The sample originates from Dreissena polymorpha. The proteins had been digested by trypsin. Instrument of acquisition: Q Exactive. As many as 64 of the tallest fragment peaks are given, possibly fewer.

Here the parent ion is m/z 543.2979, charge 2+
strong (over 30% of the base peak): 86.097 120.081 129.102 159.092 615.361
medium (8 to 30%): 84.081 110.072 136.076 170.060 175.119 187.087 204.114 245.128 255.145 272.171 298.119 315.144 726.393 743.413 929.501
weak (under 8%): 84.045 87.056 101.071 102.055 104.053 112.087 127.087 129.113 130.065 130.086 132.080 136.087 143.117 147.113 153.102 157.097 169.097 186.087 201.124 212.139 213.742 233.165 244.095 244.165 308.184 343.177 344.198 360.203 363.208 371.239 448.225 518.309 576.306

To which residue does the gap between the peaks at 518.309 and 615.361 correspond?
The observed gap, 97.052, agrees with the residue mass of proline (P), 97.053.

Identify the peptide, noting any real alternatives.
GVWQPFVPR - confident

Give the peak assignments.
84.045 = immonium Q-NH3 | 101.071 = immonium Q | 112.087 = immonium R-NH3 | 120.081 = immonium F | 129.102 = a2 | 129.113 = immonium R | 157.097 = b2 | 159.092 = immonium W | 175.119 = y1 | 245.128 = PF internal | 255.145 = y2-NH3 | 272.171 = y2 | 308.184 = y5++ | 315.144 = WQ internal | 343.177 = b3 | 344.198 = PFV internal | 371.239 = y3 | 518.309 = y4 | 615.361 = y5 | 726.393 = y6-NH3 | 743.413 = y6 | 929.501 = y7